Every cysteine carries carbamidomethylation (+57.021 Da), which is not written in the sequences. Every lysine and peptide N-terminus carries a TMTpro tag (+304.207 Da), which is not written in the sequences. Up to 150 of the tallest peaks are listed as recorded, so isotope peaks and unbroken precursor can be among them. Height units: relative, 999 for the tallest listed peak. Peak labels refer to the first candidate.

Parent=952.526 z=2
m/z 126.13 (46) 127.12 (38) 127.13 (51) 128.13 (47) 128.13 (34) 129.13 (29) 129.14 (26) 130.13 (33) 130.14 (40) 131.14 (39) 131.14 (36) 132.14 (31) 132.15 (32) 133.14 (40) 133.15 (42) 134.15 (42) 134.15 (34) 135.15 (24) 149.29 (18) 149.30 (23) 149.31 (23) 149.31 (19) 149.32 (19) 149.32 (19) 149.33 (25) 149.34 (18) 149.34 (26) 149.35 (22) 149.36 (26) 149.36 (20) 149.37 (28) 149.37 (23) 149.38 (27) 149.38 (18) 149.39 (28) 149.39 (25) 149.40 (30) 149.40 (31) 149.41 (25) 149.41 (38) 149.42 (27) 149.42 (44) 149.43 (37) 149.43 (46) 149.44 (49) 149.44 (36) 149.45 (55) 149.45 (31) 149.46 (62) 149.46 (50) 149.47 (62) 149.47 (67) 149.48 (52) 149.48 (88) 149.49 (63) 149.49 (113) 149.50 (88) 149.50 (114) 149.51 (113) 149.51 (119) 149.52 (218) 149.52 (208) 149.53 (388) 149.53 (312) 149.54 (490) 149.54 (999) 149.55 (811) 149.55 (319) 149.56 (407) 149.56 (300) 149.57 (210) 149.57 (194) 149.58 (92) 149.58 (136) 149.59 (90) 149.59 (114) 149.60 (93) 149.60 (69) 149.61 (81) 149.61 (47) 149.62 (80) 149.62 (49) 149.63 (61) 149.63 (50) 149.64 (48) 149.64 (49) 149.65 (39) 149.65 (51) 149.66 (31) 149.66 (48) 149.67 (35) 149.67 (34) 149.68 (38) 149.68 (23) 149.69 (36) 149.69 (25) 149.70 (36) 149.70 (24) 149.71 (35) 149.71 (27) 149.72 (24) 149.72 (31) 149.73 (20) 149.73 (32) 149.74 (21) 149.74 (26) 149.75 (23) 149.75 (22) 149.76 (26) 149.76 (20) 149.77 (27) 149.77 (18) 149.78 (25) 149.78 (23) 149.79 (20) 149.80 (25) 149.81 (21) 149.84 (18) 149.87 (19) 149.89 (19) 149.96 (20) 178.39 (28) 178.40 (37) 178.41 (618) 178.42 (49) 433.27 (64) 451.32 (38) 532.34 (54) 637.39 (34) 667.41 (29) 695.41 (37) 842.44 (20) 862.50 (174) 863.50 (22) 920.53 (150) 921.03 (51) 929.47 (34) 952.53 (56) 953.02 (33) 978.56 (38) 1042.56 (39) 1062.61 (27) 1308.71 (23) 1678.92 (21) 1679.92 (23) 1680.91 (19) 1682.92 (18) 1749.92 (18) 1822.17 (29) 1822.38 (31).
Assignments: 126.13 is tag reporter, 127.12 is tag reporter, 127.13 is tag reporter, 128.13 is tag reporter, 128.13 is tag reporter, 129.13 is tag reporter, 129.14 is tag reporter, 130.13 is tag reporter, 130.14 is tag reporter, 131.14 is tag reporter, 131.14 is tag reporter, 132.14 is tag reporter, 132.15 is tag reporter, 133.14 is tag reporter, 133.15 is tag reporter, 134.15 is tag reporter, 134.15 is tag reporter, 135.15 is tag reporter, 433.27 is b(1), 451.32 is y(1), 532.34 is b(2), 637.39 is y(3), 667.41 is a(3), 695.41 is b(3), 842.44 is b(4), 862.50 is y(5), 863.50 is y(5) isotope, 920.53 is precursor-64^2, 921.03 is precursor-64^2 isotope, 929.47 is b(5), 952.53 is precursor^2, 953.02 is precursor^2 isotope, 978.56 is b(6)-64, 1042.56 is b(6), 1062.61 is y(7), 1308.71 is y(9)-64
Possible sequences:
* QVYM(+15.99)SLPQGEK, 90%
Bond coverage: 8 of 10
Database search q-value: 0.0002
From protein: Glutamine synthetase (GLUL, P15104)
Protein positions: 15-25
Species: Homo sapiens
Residues the ladder does not order: P7-Q8, G9-E10

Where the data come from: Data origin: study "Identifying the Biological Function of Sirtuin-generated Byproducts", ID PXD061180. The origin of the sample is Homo sapiens. Recorded for this sample: strain: HCT116; material: cell lysate; extract: soluble fraction after 48-58 °C heat gradient; multiplexed treatments: water control, O-acetyl-ADP-ribose, ADP-ribose, nicotinamide, NAD, AMP (1 mM each). The protease here was trypsin. Note that the data were acquired on Orbitrap Fusion Lumos with HCD fragmentation.